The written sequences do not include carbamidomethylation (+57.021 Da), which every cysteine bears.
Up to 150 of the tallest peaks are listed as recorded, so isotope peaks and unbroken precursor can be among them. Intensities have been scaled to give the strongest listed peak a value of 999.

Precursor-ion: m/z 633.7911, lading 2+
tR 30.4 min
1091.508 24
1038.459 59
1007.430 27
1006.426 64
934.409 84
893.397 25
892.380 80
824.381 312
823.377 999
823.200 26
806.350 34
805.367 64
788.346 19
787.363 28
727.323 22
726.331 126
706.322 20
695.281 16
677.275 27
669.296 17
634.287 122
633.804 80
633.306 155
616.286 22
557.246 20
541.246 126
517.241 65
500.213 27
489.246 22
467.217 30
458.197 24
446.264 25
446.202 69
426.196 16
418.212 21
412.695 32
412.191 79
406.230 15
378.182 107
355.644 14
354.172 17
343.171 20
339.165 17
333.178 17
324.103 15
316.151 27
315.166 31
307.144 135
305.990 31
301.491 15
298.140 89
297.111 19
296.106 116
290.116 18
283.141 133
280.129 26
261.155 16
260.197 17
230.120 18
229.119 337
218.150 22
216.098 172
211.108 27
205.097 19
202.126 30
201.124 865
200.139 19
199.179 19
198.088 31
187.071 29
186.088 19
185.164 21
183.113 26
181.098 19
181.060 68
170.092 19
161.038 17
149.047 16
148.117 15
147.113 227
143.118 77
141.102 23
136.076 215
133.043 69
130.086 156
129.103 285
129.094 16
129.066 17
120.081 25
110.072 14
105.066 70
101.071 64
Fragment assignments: 147.113 [y1] | 307.144 [y2] | 378.182 [y3] | 541.246 [y4] | 669.296 [y5] | 823.377 [y7] | 412.191 [y7++] | 1038.459 [y9] | 229.119 [b2] | 316.151 [b3] | 726.331 [b7] | 129.103 [y1-H2O] | 130.086 [y1-NH3] | 290.116 [y2-NH3] | 806.350 [y7-NH3] | 934.409 [y8-NH3] | 211.108 [b2-H2O] | 298.140 [b3-H2O] | 426.196 [b4-H2O] | 201.124 [a2] | 186.088 [internal-GQ] | 198.088 [internal-SQ-H2O] | 216.098 [internal-SQ] | 283.141 [internal-QPG] | 446.202 [internal-PGQY] | 517.241 [internal-PGQYA] | 677.275 [internal-PGQYAC] | 101.071 [Imm-Q] | 133.043 [Imm-C(cam)] | 136.076 [Imm-Y] | 148.117 [y1 isotope] | 202.126 [a2 isotope] | 230.120 [b2 isotope] | 412.695 [y7++ isotope] | 824.381 [y7 isotope]
Assignment: DLSQPGQYACK - 0.99
Chemical formula: C53H83N15O19S
Monoisotopic mass: 1265.5710 Da
Error: -2.7 ppm
Cleavages seen: 8 of 10
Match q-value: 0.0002
Source protein: Phosphate propanoyltransferase (pduL, Q187N2)
Organism: Clostridioides difficile
Order not shown by the fragments: D1-L2, P5-G6

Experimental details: This sample is of Clostridioides difficile 630 origin. Sample details: strain: 630; material: spores; extract: total spore proteins, urea 8 M. Protease: trypsin. Precursors were fragmented using HCD; instrument: Q Exactive HF.